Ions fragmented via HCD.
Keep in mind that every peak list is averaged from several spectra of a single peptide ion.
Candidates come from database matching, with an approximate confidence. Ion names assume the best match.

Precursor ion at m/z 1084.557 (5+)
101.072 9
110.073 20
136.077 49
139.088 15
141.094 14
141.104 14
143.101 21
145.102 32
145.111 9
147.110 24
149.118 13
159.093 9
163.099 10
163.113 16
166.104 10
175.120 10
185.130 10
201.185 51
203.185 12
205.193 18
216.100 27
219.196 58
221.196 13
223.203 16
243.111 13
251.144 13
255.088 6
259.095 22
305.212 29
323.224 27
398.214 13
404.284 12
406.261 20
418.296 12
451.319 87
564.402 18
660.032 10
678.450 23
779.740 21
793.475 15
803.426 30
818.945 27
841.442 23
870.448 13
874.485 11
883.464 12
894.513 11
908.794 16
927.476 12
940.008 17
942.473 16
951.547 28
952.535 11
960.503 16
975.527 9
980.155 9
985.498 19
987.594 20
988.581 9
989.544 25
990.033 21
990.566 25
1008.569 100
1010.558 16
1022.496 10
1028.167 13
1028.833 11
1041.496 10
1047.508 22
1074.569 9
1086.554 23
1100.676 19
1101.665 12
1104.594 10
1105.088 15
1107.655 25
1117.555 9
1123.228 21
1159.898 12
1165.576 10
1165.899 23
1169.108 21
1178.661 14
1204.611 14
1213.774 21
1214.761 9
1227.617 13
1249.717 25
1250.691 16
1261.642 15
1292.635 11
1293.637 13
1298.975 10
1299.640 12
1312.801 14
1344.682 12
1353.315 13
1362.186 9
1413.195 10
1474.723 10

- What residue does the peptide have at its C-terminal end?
  Lysine, written K.

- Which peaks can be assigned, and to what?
  451.32 (y1), 564.40 (y2), 678.45 (y3), 793.48 (y4), 894.51 (y5), 951.55 (y6), 1008.57 (y7), 1178.66 (y9), 1249.72 (y10), 406.26 (b1), 960.50 (b6), 818.95 (b9^2+), 883.46 (b10^2+), 940.01 (b11^2+), 989.54 (b12^2+), 660.03 (b12^3+), 1104.59 (b14^2+), 1169.11 (b15^2+), 779.74 (b15^3+), 1204.61 (b16^2+), 803.43 (b16^3+), 1261.64 (b17^2+), 841.44 (b17^3+), 870.45 (b18^3+), 1362.19 (b19^2+), 1028.17 (b22^3+), 1165.58 (b26^3+), 990.57 (y7-H2O), 185.13 (internal LA), 216.10 (internal NT), 243.11 (internal NQ), 259.10 (internal EE), 101.07 (imm(Q)), 136.08 (imm(Y)), 305.21 (cleaved tag), 952.54 (y6 iso1), 990.03 (b12^2+ iso1), 1105.09 (b14^2+ iso1), 1165.90 (b26^3+ iso1)

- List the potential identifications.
  [+304.2054]-TPGREDK[+304.2054]EDEIVTEEANSNTEEGLNQLATNYIAAVGGTDNLK[+304.2054]
Probability correct: 0.99